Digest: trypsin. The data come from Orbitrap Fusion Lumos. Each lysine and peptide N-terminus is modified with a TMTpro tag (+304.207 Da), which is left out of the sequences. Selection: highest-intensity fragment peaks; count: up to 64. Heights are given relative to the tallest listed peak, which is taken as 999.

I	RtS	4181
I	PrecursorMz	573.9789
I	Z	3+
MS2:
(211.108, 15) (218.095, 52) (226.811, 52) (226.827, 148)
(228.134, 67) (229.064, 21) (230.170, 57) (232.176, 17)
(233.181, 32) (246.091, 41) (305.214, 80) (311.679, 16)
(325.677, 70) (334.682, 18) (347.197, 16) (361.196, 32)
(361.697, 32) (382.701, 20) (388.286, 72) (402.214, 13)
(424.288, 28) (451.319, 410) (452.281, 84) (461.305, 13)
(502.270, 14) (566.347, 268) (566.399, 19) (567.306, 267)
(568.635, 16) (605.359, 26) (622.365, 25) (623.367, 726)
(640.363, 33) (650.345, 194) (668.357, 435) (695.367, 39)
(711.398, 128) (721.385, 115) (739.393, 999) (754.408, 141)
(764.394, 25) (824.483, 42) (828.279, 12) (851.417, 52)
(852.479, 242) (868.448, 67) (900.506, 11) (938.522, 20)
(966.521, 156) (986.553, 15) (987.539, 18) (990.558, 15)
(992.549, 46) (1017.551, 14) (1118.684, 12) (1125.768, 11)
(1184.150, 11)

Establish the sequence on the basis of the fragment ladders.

The precursor has m/z 573.9789 and charge 3+, which gives a neutral mass of 1718.915 Da.

y fragments, read from the C-terminus, starting with one water and one proton (19.018):
y1 451.319: +432.301 = K(+304.21)
y2 566.347: +115.028 = D
y3 623.367: +57.020 = G
y4 754.408: +131.041 = M
y5 868.448: +114.040 = N
From the last y ion to the whole peptide (MH+): 851.47 = residues not identified by this step

From a start of one proton (1.007), the b ions read from the N-terminal end:
b1 452.281: +451.274 = F with the terminal +304.21
b2 567.306: +115.025 = D
b3 668.357: +101.051 = T
b4 739.393: +71.036 = A
b5 852.479: +113.086 = L/I
b6 966.521: +114.042 = N

Peptide match FDTALNMGDK; calc. mass 1718.916 Da. The mass differences alone cannot distinguish L from I.

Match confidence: high, 99%
Explained peaks:
218.095	internal NM-CO
228.134	internal LN
246.091	internal NM
305.214	intact tag
424.288	a1
451.319	y1
452.281	b1
566.347	y2
567.306	b2
605.359	y3-H2O
623.367	y3
640.363	a3
650.345	b3-H2O
668.357	b3
711.398	a4
721.385	b4-H2O
739.393	b4
754.408	y4
824.483	a5
851.417	y5-NH3
852.479	b5
868.448	y5
938.522	a6
966.521	b6